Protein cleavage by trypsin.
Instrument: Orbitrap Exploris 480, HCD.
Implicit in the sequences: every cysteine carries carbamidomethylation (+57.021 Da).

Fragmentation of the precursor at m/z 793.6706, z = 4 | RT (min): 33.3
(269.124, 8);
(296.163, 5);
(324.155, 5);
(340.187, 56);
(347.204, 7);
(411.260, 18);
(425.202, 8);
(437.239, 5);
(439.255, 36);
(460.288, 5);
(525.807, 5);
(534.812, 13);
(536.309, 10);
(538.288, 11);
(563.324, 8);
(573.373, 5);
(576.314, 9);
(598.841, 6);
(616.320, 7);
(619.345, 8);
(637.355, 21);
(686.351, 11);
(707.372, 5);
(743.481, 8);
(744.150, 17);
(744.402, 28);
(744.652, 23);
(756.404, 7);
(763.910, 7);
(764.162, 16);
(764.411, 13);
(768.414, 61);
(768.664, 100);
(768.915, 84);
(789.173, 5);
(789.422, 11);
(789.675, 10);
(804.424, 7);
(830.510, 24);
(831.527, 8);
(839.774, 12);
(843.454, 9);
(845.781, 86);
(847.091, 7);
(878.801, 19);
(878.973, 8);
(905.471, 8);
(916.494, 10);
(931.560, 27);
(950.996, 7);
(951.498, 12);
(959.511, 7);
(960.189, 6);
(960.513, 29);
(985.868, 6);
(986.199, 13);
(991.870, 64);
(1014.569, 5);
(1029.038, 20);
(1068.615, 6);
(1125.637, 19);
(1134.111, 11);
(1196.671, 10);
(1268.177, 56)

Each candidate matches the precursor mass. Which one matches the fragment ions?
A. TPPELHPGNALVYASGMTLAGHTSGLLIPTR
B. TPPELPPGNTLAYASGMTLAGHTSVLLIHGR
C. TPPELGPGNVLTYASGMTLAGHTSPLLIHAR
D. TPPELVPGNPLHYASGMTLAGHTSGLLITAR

Candidate D.

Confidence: secure
Matched peaks:
269.124	internal PGN
296.163	b3
324.155	internal PPE
340.187	internal PEL
347.204	y3
425.202	b4
437.239	internal PPEL
439.255	internal PELV
460.288	y4
525.807	y10-H2O^2
534.812	y10^2
536.309	internal PPELV
538.288	b5
563.324	y11^2
573.373	y5
598.841	y12^2
616.320	internal PGNPLH
619.345	b6-H2O
637.355	b6
686.351	y20^3
743.481	y7
744.150	y29^4
744.402	y29^4 isotope
744.652	y29^4 2nd isotope
756.404	y22^3
768.414	y30^4
768.664	y30^4 isotope
768.915	y30^4 2nd isotope
789.173	parent-H2O^4
789.422	parent-NH3^4
789.675	parent-NH3^4 isotope
830.510	y8
843.454	y17^2
845.781	y25^3
878.801	y26^3
878.973	y18^2
905.471	b9
916.494	y27^3
931.560	y9
951.498	y19-H2O^2
959.511	y28^3
960.513	y19^2
991.870	y29^3
1029.038	y20^2
1068.615	y10
1125.637	y11
1134.111	y22^2
1196.671	y12
1268.177	y25^2